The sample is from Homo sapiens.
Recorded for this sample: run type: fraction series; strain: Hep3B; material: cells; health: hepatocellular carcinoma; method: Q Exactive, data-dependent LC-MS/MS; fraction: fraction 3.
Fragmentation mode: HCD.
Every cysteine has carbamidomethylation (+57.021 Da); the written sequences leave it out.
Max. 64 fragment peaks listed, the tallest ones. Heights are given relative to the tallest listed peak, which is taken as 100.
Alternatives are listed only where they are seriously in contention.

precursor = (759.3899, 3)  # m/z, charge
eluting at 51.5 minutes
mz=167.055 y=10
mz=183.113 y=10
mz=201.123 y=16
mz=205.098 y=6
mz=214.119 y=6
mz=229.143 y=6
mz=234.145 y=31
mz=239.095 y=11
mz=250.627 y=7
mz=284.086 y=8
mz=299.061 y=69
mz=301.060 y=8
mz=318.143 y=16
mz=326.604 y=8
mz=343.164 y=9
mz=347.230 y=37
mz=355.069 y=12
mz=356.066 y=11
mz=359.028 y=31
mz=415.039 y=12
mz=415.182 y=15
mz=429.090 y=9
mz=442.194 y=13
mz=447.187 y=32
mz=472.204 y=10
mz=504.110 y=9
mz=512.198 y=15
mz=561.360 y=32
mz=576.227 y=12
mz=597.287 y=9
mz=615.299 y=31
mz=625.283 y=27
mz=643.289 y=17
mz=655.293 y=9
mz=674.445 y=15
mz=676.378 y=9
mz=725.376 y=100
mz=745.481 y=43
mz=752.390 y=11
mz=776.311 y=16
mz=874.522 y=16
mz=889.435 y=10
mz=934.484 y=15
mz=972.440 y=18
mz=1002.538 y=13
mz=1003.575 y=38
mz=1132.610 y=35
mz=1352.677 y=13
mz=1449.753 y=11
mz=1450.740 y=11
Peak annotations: 234.15 [y2], 347.23 [y3], 561.36 [y5], 674.45 [y6], 745.48 [y7], 874.52 [y8], 1003.58 [y9], 1132.61 [y10], 1352.68 [y12], 1449.75 [y13], 725.38 [y13(2+)], 643.29 [b6], 752.39 [y14-NH3(2+)], 512.20 [b5-H2O], 625.28 [b6-H2O], 615.30 [a6], 183.11 [int LS-H2O], 201.12 [int LS], 318.14 [int PGY], 447.19 [int PGYE], 576.23 [int PGYEE]
Candidate: [Acetyl]-EVSDGIIAPGYEEEALTILSK
Posterior probability: 99%
Competing matches: none
Modifications: acetylation on the N-terminus; Chemical formula: C101H162N22O37; Monoisotopic mass: 2275.1471 Da; Measured neutral mass: 2275.148 Da